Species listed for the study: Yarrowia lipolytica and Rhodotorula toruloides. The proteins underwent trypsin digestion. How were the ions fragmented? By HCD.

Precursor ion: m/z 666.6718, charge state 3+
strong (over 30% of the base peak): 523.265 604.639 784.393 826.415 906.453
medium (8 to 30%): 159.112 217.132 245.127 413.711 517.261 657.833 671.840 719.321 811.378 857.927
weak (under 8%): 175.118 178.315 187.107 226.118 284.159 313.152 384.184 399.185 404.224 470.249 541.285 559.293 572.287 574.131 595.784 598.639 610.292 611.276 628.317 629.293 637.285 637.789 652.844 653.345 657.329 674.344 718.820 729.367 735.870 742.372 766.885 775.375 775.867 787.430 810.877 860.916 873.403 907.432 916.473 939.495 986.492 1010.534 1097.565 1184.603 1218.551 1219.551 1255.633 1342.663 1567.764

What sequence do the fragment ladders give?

The neutral mass of the precursor (m/z 666.6718, 3+) is 1996.994 Da.

y ladder (C-terminus first), start = water + proton (19.018):
y1 175.118: +156.100 = R
y 404.224: +229.106 = maybe Q + T; order not shown
y 541.285: +137.061 = H
y 628.317: +87.032 = S
y 729.367: +101.050 = T
y 826.415: +97.048 = P
y 939.495: +113.080 = L/I
y 1010.534: +71.039 = A
y 1097.565: +87.031 = S
y 1184.603: +87.038 = S
y 1255.633: +71.030 = A
y 1342.663: +87.030 = S
y 1567.764: +225.101 = maybe P + Q; order not shown
Going from the last y ion to the whole peptide (MH+): 430.24 = a gap that this step does not resolve

b ions read from the N-terminal end; the starting point is a proton (1.007):
b2 187.107: +186.100 = maybe S + V; order not shown
b3 284.159: +97.052 = P

The complement of y 1567.764 lies 147.09 from b 284.159: F

From these steps alone: [186.100]PF[225.101]SASSALPTSH[229.106]R. Leu and Ile weigh the same, so both are written L.

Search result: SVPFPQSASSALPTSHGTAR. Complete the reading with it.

186.100 = SV (calculated 186.100)
225.101 = PQ (calculated 225.111)
229.106 = GTA (calculated 229.106)
Total: 1996.997 Da calculated, 1996.994 Da from the precursor.

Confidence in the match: 99%
Assigned peaks:
a2: 159.112
y1: 175.118
b2: 187.107
int(PF-CO): 217.132
int(PQ): 226.118
int(PF): 245.127
b3: 284.159
int(PQS): 313.152
int(PQSA): 384.184
y4: 404.224
y8²⁺: 413.711
y9²⁺: 470.249
y5-H2O: 523.265
y5: 541.285
y17³⁺: 572.287
y18³⁺: 604.639
y6: 628.317
y14²⁺: 671.840
y7: 729.367
y15²⁺: 735.870
y16-H2O²⁺: 775.375
y16-NH3²⁺: 775.867
y16²⁺: 784.393
y8: 826.415
y17²⁺: 857.927
y18²⁺: 906.453
y9: 939.495
y10: 1010.534
y11: 1097.565
y12: 1184.603
y13: 1255.633
y14: 1342.663
y16: 1567.764